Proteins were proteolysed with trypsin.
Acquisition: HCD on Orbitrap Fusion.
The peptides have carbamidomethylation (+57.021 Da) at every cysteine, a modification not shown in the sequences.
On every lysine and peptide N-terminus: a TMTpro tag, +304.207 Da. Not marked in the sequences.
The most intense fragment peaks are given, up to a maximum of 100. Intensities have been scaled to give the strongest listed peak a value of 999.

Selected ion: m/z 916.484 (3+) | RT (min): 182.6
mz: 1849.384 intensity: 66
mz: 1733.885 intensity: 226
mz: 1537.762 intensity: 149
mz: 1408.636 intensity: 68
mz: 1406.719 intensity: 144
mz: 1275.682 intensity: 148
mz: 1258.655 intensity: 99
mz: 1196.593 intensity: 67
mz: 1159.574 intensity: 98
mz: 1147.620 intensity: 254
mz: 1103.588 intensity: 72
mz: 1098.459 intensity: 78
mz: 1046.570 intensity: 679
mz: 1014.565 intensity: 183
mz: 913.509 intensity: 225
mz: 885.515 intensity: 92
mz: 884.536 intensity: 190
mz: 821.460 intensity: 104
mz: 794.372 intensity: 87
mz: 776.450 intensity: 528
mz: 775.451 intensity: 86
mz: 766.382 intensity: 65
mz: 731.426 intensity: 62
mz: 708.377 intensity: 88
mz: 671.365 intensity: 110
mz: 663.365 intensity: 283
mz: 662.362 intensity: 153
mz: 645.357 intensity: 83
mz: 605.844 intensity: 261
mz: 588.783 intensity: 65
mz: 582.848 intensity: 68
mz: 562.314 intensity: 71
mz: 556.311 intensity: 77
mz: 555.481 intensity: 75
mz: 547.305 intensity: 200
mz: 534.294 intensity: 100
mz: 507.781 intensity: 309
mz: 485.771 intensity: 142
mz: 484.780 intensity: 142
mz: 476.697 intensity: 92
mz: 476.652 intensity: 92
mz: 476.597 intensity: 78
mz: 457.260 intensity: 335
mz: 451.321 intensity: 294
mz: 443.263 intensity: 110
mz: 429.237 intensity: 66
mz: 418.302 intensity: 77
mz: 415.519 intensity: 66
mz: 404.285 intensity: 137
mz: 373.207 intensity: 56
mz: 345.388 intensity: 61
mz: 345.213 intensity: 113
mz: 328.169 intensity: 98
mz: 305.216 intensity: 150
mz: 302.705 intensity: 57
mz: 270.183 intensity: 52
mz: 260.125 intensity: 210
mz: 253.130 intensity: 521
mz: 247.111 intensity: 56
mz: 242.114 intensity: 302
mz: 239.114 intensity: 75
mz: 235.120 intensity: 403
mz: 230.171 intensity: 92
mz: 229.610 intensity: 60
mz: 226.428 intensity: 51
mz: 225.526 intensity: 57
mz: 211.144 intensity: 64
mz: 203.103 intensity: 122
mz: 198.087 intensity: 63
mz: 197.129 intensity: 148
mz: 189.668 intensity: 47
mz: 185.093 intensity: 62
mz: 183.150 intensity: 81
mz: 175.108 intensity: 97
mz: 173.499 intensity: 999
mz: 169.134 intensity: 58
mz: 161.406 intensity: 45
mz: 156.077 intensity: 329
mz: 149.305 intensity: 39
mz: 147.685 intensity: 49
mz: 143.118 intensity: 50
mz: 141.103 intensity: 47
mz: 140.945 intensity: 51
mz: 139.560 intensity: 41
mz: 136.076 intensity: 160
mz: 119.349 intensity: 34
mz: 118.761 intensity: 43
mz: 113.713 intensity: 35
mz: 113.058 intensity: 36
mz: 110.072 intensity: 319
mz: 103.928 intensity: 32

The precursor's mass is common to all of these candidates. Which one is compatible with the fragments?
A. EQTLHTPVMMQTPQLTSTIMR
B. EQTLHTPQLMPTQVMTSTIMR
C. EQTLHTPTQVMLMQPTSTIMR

Option A: EQTLHTPVMMQTPQLTSTIMR. Matching b and y ions: 18 for A, 10 for B and 10 for C.

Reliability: 90%
Annotation:
y9 1046.570
b4 776.450
b5^2+ 457.260
immonium H 110.072
b6^2+ 507.781
b3 663.365
b8^2+ 605.844
y10 1147.620
y15 1733.885
b5 913.509
b7-H2O^2+ 547.305
b6 1014.565
b9-H2O^2+ 662.362
tag ion 305.216
y13 1537.762
y11 1275.682
y12 1406.719
b9^2+ 671.365
y7 821.460
y11-NH3 1258.655
int. PVM 328.169
a5 885.515
y6 708.377
b3-H2O 645.357
b7^2+ 556.311
b2 562.314